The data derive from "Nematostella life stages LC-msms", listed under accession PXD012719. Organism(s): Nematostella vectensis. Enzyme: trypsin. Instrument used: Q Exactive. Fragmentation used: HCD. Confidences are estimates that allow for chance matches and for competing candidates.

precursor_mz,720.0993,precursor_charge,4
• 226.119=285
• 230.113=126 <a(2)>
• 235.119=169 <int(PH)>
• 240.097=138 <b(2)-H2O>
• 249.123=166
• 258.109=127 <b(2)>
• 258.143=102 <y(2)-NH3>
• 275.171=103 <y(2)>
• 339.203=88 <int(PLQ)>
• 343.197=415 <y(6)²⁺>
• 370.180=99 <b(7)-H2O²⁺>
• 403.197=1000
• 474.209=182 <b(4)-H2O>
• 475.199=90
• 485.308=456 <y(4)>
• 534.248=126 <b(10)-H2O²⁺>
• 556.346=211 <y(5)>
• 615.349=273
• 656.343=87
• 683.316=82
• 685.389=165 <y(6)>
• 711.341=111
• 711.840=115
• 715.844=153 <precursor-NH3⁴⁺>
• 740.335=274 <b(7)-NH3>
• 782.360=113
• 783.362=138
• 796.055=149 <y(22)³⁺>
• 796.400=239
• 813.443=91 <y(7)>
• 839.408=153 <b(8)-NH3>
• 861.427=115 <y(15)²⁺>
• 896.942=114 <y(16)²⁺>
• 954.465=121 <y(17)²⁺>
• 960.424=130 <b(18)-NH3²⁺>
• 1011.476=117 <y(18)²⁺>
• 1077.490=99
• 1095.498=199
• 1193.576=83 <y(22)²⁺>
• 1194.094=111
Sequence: QEPHPPAVNDADLSHAQEQQEAPLQK (confidence 0.90)
Modified residues: none
Precursor error: -0.3 ppm
Matched intensity: 56%
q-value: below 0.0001
Precursor neutral mass: 2876.368 Da
Stretches of unproven order: Q1-E2, P3-H4, P5-V8, D12-Q19, P23-L24, Q25-K26